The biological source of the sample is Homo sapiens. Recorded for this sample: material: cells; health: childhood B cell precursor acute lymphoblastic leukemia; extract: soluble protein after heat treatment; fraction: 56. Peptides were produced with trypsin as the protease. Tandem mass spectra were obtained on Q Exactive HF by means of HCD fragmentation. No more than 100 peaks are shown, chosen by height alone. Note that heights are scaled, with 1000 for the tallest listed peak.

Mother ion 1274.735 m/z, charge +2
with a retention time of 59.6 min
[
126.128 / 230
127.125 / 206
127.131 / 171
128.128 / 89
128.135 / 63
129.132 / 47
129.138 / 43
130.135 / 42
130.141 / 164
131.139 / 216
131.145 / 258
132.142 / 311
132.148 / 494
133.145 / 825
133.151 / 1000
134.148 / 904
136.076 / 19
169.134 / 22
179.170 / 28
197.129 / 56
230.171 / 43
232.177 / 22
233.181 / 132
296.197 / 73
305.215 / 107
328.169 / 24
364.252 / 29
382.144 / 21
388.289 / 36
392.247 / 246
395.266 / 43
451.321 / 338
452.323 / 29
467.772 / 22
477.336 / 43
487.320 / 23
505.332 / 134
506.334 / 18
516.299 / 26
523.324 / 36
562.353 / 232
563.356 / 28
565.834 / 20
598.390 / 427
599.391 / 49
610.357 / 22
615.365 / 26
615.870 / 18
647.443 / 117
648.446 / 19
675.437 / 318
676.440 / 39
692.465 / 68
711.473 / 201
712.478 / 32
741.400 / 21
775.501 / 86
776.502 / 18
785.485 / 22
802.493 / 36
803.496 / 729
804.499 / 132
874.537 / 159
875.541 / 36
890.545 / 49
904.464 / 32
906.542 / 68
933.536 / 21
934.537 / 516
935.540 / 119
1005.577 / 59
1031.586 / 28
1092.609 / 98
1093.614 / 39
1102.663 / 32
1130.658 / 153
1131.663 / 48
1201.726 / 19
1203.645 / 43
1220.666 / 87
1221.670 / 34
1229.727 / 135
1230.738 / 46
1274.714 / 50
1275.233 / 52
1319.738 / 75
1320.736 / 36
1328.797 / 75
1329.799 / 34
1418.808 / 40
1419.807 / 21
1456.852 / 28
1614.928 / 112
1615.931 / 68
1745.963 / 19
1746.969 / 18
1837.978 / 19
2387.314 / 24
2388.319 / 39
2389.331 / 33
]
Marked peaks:
- 133.151: reporter
- 134.148: reporter
- 133.145: reporter
- 803.496: b5
- 934.537: b6
- 132.148: reporter
- 598.390: y2
- 451.321: y1
- 675.437: b4
- 132.142: reporter
- 131.145: reporter
- 392.247: b1
- 562.353: b3
- 126.128: reporter
- 131.139: reporter
- 127.125: reporter
- 711.473: y3
- 127.131: reporter
- 130.141: reporter
- 874.537: y4
- 1130.658: b8
- 1229.727: b9
- 505.332: b2
- 804.499: b5+i
- 935.540: b6+i
- 647.443: a4
- 1614.928: y11
- 305.215: intact tag
- 1092.609: y6
- 128.128: reporter
- 1220.666: y7
- 775.501: a5
- 1328.797: b10
- 1319.738: y8
- 296.197: int. PVV
- 1615.931: y11+i
- 906.542: a6
- 128.135: reporter
- 1005.577: y5
- 197.129: int. PV
- 599.391: y2+i
- 1131.663: b8+i
- 129.132: reporter
- 1230.738: b9+i
- 1203.645: y7-NH3
- 477.336: a2
- 129.138: reporter
- 395.266: int. PVVV
- 130.135: reporter
- 1418.808: y9
- 1093.614: y6+i
- 676.440: b4+i
- 875.541: y4+i
- 1320.736: y8+i
- 523.324: int. PVVVQ
- 1221.670: y7+i
- 1329.799: b10+i
- 712.478: y3+i
- 1102.663: a8
- 364.252: a1
- 452.323: y1+i
- 1456.852: b11
- 563.356: b3+i
- 1031.586: b7
- 328.169: int. MPV
- 487.320: b2-H2O
- 610.357: int. PVVVQS
- 169.134: int. PV-CO
- 785.485: b5-H2O
- 382.144: int. SMY
- 1419.807: y9+i
- 1837.978: b14
- 1201.726: a9
- 648.446: a4+i
- 1745.963: y12
- 136.076: Y immonium
- 776.502: a5+i
- 506.334: b2+i
- 1746.969: y12+i
What it could be:
1. (tmtpro)-SLGLQMPVVVQSMYIFK(tmtpro) (almost certain, 99%)
Mods: a TMTpro tag on the N-terminus and a TMTpro tag on K17
Theoretical neutral mass: 2547.4454 Da
Bonds covered: 16 of 16
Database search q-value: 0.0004
Precursor neutral mass: 2547.455 Da
Order not fixed by the main ion series: none